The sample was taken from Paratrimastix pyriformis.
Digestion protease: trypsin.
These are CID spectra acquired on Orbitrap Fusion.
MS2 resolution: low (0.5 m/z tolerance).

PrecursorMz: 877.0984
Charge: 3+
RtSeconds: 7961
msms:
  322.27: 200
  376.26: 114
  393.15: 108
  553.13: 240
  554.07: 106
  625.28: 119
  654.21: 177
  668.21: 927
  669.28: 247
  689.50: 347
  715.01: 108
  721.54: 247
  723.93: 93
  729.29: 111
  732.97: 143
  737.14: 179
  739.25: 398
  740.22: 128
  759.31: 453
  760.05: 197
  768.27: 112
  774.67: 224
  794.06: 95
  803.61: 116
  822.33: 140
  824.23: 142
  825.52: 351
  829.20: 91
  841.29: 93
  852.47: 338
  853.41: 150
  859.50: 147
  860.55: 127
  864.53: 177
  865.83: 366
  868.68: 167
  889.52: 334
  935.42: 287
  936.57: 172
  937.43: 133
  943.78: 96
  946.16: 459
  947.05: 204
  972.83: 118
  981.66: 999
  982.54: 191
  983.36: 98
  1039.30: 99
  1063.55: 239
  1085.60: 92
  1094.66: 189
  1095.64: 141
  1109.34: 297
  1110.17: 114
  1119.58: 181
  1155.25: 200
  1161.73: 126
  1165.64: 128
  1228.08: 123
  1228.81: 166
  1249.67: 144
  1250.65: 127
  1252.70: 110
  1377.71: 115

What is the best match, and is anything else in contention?
[TMT6plex]-AYEGTAIQGEGASALELADC[Carbamidomethyl]AFR (prob. 99%)

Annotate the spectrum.
y2 = 322.27 | y3-NH3 or b5 2+ = 376.26 | y3 = 393.15 | y4 = 553.13 | y4 isotope = 554.07 | y5 = 668.21 | y5 isotope = 669.28 | b12 2+ = 689.50 | b13-H2O 2+ = 723.93 | b13 2+ = 732.97 | y6 = 739.25 | y6 isotope = 740.22 | b14-H2O 2+ = 759.31 | b14 2+ = 768.27 | b6 = 822.33 | y7 = 852.47 | y7 isotope = 853.41 | b16 2+ = 889.52 | b7 = 935.42 | b7 isotope = 936.57 | b17 2+ = 946.16 | b18 2+ or y8 = 981.66 | b19 2+ = 1039.30 | b8 = 1063.55 | y9 = 1094.66 | y9 isotope = 1095.64 | y10 = 1165.64 | b22 2+ = 1228.08 | b10 = 1249.67 | b10 isotope = 1250.65 | y11 = 1252.70 | b12 = 1377.71

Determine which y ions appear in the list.
y2, y3, y4, y5, y6, y7, y9, y10 and y11.